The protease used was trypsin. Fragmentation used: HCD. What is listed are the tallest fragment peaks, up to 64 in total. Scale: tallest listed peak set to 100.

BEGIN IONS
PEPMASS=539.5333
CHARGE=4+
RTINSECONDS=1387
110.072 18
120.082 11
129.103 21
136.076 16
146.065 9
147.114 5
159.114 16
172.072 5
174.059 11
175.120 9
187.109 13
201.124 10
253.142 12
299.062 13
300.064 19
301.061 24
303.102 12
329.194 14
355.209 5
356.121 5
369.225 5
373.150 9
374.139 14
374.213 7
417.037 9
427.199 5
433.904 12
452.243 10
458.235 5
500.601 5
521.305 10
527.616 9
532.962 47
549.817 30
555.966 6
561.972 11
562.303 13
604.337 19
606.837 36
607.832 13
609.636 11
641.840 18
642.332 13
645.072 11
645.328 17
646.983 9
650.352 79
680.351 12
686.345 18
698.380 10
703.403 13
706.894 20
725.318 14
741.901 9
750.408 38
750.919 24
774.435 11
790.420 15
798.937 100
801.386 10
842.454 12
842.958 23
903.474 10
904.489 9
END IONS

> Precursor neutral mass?
Evaluating 4 × (m/z − 1.00728) gives 2154.104 Da.

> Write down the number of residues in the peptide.
Its length is 21 residues.

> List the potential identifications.
- VSGNNSPSLSNGGFKPSRPPR	99%

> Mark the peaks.
  120.08 F immonium
  159.11 a2
  172.07 internal GN
  175.12 y1
  187.11 b2
  201.12 internal SL
  355.21 y6++
  369.23 y3
  373.15 internal SGNN
  433.90 y12+++
  521.31 y9++
  532.96 y15+++
  549.82 y10++
  561.97 y16+++
  562.30 y16+++ M+1
  606.84 y11++
  641.84 y12-NH3++
  650.35 y12++
  698.38 y13-NH3++
  706.89 y13++
  725.32 b8-H2O
  741.90 y14-NH3++
  750.41 y14++
  790.42 y15-NH3++
  798.94 y15++
  842.45 y16++
  842.96 y16++ M+1

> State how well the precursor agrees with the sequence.
Calc. m/z 539.5305, error +5.1 ppm.

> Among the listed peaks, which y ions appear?
y1, y3, y6, y9, y10, y11, y12, y13, y14, y15 and y16.

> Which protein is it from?
E3 ubiquitin-protein ligase Itchy homolog (ITCH, Q96J02), residues 235 to 255.

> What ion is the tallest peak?
m/z 798.937 is identified as y15++, representing the last 15 residues (PSLSNGGFKPSRPPR), charge 2+.